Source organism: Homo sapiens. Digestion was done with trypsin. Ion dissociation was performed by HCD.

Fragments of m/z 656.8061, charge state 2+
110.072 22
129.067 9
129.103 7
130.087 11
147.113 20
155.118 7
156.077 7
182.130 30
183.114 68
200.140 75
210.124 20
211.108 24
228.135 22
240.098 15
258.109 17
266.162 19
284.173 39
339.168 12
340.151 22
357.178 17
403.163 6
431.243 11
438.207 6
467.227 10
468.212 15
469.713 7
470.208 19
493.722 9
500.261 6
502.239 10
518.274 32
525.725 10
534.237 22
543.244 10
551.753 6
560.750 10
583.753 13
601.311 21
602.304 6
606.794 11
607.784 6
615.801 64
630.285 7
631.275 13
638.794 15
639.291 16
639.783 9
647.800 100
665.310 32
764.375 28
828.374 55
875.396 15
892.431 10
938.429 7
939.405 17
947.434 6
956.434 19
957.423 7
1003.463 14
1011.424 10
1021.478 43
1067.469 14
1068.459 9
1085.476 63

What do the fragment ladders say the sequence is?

The precursor is at m/z 656.8061, its charge is 2+, and its neutral mass is 1311.598 Da.

y ions, from the C-terminus, starting at water plus a proton (19.018):
y1 147.113: +128.095 = K
y2 284.173: +137.060 = H
y3 431.243: +147.070 = F
y4 518.274: +87.031 = S
y5 665.310: +147.036 = M(+15.99)
y6 828.374: +163.064 = Y
y7 956.434: +128.060 = Q
y8 1085.476: +129.042 = E
Going from the last y ion to the whole peptide (MH+): 227.13 = a gap, perhaps A + R, or L/I + N, or Q + V

Stepping through the b ions from the N-terminus, beginning from a proton (1.007):
b2 228.135: +227.128 = a gap, perhaps A + R, or L/I + N, or Q + V
b3 357.178: +129.043 = E

From these steps alone: (227.128 Da)EQYM(ox)SFHK.

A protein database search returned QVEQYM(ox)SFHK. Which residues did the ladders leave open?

Gap 227.128 -> QV (227.127)
Peptide mass: 1311.592 Da (calculated).

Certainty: 99%
Marked peaks: Imm-H at 110.072 | y1-18 at 129.103 | y1-17 at 130.087 | y1 at 147.113 | a2 at 200.140 | b2-18 at 210.124 | b2-17 at 211.108 | b2 at 228.135 | int(EQ-18) at 240.098 | int(EQ) at 258.109 | y2-18 at 266.162 | y2 at 284.173 | b3-18 at 339.168 | b3-17 at 340.151 | b3 at 357.178 | y3 at 431.243 | b4-18 at 467.227 | b4-17 at 468.212 | y7-18^2 at 469.713 | y7-17^2 at 470.208 | y4-18 at 500.261 | y4 at 518.274 | y8-18^2 at 534.237 | y8^2 at 543.244 | b9^2 at 583.753 | y5-64 at 601.311 | b5-18 at 630.285 | b5-17 at 631.275 | precursor-18^2 at 647.800 | y5 at 665.310 | y6-64 at 764.375 | y6 at 828.374 | y7-64 at 892.431 | y7-18 at 938.429 | y7-17 at 939.405 | y7 at 956.434 | b8-18 at 1011.424 | y8-64 at 1021.478 | y8-18 at 1067.469 | y8-17 at 1068.459 | y8 at 1085.476